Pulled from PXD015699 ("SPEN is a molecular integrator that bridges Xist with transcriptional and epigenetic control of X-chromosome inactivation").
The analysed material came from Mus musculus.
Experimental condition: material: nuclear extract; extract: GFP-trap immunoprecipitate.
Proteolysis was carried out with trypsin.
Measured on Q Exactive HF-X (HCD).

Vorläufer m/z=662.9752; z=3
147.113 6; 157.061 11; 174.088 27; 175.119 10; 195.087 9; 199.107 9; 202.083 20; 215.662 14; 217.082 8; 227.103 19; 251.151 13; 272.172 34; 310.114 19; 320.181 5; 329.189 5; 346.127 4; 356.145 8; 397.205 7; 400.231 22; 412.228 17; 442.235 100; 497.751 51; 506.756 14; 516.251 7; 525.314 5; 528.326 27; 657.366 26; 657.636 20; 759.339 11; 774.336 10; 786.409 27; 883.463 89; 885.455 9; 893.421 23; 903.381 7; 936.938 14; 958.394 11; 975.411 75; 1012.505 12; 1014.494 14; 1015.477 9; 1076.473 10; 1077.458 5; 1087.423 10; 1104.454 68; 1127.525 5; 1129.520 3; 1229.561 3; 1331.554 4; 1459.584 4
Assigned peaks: y1 +R (175.12), y2 +P (272.17), y3 +Q (400.23), y4 +K (528.33), y5 +E (657.37), y5^2 (329.19), y6 +E (786.41), y7 +P (883.46), y7^2 (442.24), y8 +E (1012.51), y8^2 (506.76), y9 +D (1127.53), y15^2 (893.42), y16^2 +S (936.94), b2 +NS (202.08), b7 (759.34), b9 +TD (975.41), b10 +E (1104.45), b13 +PEE (1459.58), y5-H2O^2 (320.18), y8-H2O^2 (497.75), b9-NH3 (958.39), b10-NH3 (1087.42), a2 (174.09), EP-CO internal (199.11), TD internal (217.08), EP internal (227.10), TDE internal (346.13), EPE internal (356.15)
Best match: NSGSREQTDEPEEKQPR - very strong, 99%
Modifications: none | Calculated monoisotopic mass: 1985.9039 Da | Backbone bonds with an ion: 12 of 16 | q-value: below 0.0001 | Protein: Zinc finger CCCH domain-containing protein 8 (Zc3h8, Q9JJ48) | Species: Mus musculus